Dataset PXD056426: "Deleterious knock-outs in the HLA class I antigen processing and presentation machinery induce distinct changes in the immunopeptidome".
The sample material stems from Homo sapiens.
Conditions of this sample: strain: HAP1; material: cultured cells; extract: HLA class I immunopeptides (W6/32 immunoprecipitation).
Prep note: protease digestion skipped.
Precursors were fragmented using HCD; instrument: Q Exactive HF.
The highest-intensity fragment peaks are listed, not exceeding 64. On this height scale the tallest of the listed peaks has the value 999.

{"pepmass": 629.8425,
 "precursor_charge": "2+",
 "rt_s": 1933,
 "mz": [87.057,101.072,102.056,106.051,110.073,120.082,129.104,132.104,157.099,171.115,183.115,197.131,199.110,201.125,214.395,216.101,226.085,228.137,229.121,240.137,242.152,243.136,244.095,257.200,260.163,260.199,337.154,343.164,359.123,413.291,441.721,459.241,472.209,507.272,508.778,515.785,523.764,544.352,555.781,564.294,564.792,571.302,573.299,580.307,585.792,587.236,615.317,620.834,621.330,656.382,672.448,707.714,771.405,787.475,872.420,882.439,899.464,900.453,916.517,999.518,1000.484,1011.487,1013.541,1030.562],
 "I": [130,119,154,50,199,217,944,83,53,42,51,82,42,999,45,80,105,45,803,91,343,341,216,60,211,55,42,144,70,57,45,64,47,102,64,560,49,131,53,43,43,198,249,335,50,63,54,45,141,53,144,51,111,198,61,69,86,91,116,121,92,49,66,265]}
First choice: VENEDKKGVQL
Assignment confidence: secure
Modified residues: none; Chemical formula: C53H91N15O20; Mass error: +11.1 ppm; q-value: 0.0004; From protein: Coatomer subunit delta (ARCN1, P48444)
Peak labels: 132.104 y(1) | 260.163 y(2) | 544.352 y(5) | 672.448 y(6) | 787.475 y(7) | 916.517 y(8) | 1030.562 y(9) | 515.785 y(9)++ | 580.307 y(10)++ | 229.121 b(2) | 343.164 b(3) | 472.209 b(4) | 587.236 b(5) | 900.453 b(8) | 999.518 b(9) | 564.294 b(10)++ | 242.152 y(2)-H2O | 243.136 y(2)-NH3 | 1013.541 y(9)-NH3 | 507.272 y(9)-NH3++ | 571.302 y(10)-H2O++ | 882.439 b(8)-H2O | 441.721 b(8)-H2O++ | 555.781 b(10)-NH3++ | 201.125 a(2) | 620.834 precursor-H2O++ | 621.330 precursor-NH3++ | 129.104 GV-CO internal | 157.099 GV internal | 216.101 EN-CO internal | 226.085 EN-H2O internal | 228.137 VQ internal | 244.095 EN internal | 257.200 KK internal | 359.123 NED internal | 413.291 KKGV internal | 87.057 Imm-N | 101.072 Imm-Q | 102.056 Imm-E | 564.792 b(10)++ isotope